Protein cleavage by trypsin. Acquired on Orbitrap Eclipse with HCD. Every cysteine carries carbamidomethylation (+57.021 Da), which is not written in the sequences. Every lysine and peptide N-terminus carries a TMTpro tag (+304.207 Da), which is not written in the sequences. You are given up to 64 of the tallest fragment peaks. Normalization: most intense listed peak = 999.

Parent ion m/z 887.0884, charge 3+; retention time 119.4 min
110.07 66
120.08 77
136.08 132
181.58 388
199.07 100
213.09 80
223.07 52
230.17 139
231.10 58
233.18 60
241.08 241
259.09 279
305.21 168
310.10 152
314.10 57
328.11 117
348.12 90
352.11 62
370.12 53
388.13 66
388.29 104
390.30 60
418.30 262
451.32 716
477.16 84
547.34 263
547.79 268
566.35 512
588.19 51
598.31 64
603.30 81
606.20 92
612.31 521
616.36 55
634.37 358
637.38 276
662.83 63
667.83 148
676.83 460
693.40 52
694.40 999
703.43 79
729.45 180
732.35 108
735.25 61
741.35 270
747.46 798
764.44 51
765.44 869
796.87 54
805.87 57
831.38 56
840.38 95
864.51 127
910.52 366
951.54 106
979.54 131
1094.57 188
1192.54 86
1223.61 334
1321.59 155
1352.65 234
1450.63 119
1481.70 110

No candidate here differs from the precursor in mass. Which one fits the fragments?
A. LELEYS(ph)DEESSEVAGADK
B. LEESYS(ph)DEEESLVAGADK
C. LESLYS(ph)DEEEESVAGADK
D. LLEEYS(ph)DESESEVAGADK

C = LESLYS(ph)DEEEESVAGADK. The number of matched b and y ions is 8 for A, 8 for B, 15 for C and 8 for D.

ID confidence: 0.99
Fragment matches: Imm-Y = 136.08 | int. EE-CO = 231.10 | int. EE-H2O = 241.08 | int. EE = 259.09 | whole tag = 305.21 | int. EEE-H2O = 370.12 | int. EEE = 388.13 | a1+ = 390.30 | b1+ = 418.30 | y1+ = 451.32 | b2+ = 547.34 | y2+ = 566.35 | b3-H2O+ = 616.36 | b3+ = 634.37 | y3+ = 637.38 | y4+ = 694.40 | b4-H2O+ = 729.45 | b4+ = 747.46 | y5+ = 765.44 | y6+ = 864.51 | b5+ = 910.52 | y7+ = 951.54 | b6-H3PO4+ = 979.54 | b7-H3PO4+ = 1094.57 | b7+ = 1192.54 | b8-H3PO4+ = 1223.61 | b8+ = 1321.59 | b9-H3PO4+ = 1352.65 | b9+ = 1450.63 | b10-H3PO4+ = 1481.70